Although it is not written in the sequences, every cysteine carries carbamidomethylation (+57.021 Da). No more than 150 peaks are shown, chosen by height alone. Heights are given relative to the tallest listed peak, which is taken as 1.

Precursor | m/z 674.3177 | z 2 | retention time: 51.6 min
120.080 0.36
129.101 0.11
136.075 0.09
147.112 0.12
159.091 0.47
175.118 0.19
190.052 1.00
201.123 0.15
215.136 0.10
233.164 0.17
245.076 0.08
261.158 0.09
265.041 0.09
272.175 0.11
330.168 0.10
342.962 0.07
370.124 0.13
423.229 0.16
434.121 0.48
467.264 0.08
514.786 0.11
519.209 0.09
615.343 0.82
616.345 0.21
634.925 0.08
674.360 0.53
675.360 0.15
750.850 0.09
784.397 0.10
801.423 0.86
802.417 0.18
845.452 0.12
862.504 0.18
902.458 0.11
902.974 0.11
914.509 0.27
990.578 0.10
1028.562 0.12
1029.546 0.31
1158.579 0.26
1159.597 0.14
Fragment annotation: y1 175.12, y5 615.34, y6 801.42, y7 914.51, y9 1158.58, b1 190.05, b3 434.12, y6-NH3 784.40, b3-CH4SO 370.12, internal-TI 215.14, internal-ED 245.08, immonium W 159.09, y5 isotope 616.35
Suggested sequence: [Acetyl]-M[Oxidation]EDIWPTIER
Reliability: very high, 99%
Modifications: acetylation on the N-terminus and oxidation on M1
Bonds covered: 5 of 9
Protein match: Cleavage and polyadenylation specificity factor subunit 5 (cfim-1, Q93716)

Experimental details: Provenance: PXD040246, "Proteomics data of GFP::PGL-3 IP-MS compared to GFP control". Sample origin: Caenorhabditis elegans. Experimental condition: material: embryos; treatment: heat stress (26 °C); extract: GFP-Trap immunoprecipitation. Digested with trypsin. Run on Orbitrap Exploris 480, fragmented with HCD.